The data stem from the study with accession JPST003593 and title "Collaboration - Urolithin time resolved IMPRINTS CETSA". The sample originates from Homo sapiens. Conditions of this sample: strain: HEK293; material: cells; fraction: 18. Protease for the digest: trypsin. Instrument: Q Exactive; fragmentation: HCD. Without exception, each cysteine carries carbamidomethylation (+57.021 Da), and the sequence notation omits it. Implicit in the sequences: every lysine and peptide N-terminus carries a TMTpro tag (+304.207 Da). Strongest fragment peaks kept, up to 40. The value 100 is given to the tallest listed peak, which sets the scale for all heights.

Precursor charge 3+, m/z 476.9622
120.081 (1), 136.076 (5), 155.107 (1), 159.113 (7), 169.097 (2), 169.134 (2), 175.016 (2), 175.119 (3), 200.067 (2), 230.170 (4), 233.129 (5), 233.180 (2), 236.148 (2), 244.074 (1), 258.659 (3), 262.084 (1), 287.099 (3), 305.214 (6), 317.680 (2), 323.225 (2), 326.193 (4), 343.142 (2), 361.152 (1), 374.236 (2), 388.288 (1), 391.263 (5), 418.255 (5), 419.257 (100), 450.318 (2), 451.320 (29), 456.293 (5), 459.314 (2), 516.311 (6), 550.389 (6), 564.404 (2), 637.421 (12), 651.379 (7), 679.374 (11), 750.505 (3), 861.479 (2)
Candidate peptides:
1) NPYLSVK (confidence 0.99)
Modifications: only the fixed ones
Chemical formula: C54[13C]14H111N11[15N]4O17
Theoretical neutral mass: 1427.8633 Da
Precursor mass error: +1.0 ppm
Share of listed intensity explained: 72%
Bonds covered: 6 of 6
From protein: Small ribosomal subunit protein mS31 (MRPS31, Q92665)
Measured neutral mass: 1427.865 Da
Order taken from the database: none
Peak assignments: 136.076 imm(Y), 305.214 whole tag, 391.263 a1, 419.257 b1, 451.320 y1, 516.311 b2, 550.389 y2, 637.421 y3, 651.379 a3, 679.374 b3, 750.505 y4, 861.479 b5-H2O